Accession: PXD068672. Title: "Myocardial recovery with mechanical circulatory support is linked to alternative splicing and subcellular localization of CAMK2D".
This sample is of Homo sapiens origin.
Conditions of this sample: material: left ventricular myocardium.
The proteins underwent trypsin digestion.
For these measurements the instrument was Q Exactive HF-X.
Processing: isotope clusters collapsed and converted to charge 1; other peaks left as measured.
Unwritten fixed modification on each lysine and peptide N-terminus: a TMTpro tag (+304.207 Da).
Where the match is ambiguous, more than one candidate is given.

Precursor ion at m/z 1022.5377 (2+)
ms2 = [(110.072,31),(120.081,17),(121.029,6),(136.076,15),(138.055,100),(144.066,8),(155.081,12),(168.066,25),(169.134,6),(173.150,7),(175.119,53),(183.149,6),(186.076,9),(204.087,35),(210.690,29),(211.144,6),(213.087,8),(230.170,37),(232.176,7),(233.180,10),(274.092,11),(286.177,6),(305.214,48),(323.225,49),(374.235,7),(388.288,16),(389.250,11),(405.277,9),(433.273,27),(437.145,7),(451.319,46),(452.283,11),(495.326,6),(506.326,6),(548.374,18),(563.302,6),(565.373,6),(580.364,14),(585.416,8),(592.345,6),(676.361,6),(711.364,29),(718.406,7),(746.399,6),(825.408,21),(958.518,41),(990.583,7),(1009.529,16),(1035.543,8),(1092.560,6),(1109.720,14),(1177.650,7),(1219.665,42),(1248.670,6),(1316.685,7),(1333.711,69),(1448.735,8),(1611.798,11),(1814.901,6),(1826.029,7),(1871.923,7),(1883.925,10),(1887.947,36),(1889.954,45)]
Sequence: QYN(deam)NPIGLYSAETLR [99%]
Modified residues: deamidation on N3; Calculated mass: 2043.0598 Da; Explained intensity: 33%; Bonds covered: 9 of 14; Species: Homo sapiens; Residues whose order the peaks leave open: P5-I6, L8-Y9, S10-E12, T13-L14
Peak labels: 175.119 [y1], 389.250 [y3], 676.361 [y6], 1009.529 [y9], 1219.665 [y11], 1333.711 [y12], 1448.735 [y13], 1611.798 [y14], 433.273 [b1], 711.364 [b3], 825.408 [b4], 1035.543 [b6], 1092.560 [b7], 1316.685 [y12-NH3], 405.277 [a1], 136.076 [imm(Y)], 305.214 [whole tag]